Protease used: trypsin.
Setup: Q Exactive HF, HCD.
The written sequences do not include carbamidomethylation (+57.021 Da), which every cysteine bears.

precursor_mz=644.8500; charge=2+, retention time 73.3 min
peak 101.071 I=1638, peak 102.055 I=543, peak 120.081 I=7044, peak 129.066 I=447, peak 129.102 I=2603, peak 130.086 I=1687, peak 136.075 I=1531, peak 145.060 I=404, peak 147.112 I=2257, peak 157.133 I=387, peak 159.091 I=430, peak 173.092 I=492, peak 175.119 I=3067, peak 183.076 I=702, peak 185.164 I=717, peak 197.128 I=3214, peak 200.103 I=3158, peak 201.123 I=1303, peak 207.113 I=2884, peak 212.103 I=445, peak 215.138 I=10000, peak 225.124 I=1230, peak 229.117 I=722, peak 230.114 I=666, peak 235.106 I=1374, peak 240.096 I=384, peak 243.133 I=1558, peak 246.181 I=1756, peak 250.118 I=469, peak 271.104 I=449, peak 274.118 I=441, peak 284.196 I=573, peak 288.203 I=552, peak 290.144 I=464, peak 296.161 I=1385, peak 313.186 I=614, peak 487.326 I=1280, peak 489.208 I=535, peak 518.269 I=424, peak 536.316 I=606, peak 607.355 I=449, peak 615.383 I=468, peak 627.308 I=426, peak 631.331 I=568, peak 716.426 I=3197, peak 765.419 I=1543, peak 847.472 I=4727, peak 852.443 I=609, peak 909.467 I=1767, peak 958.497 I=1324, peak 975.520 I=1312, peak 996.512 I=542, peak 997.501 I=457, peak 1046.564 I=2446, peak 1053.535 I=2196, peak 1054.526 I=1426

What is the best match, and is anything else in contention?
EIAQMTQQIVK (99%)

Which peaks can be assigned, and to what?
101.071 [Q immonium], 102.055 [a1], 129.102 [y1-H2O], 130.086 [y1-NH3], 147.112 [y1], 200.103 [internal-AQ], 212.103 [internal-TQ-H2O], 215.138 [a2], 225.124 [b2-H2O], 230.114 [internal-TQ], 243.133 [b2], 246.181 [y2], 296.161 [b3-H2O], 313.186 [internal-IAQ], 487.326 [y4], 489.208 [internal-QMTQ], 615.383 [y5], 716.426 [y6], 847.472 [y7], 958.497 [y8-NH3], 975.520 [y8], 1046.564 [y9]

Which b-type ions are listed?
b2.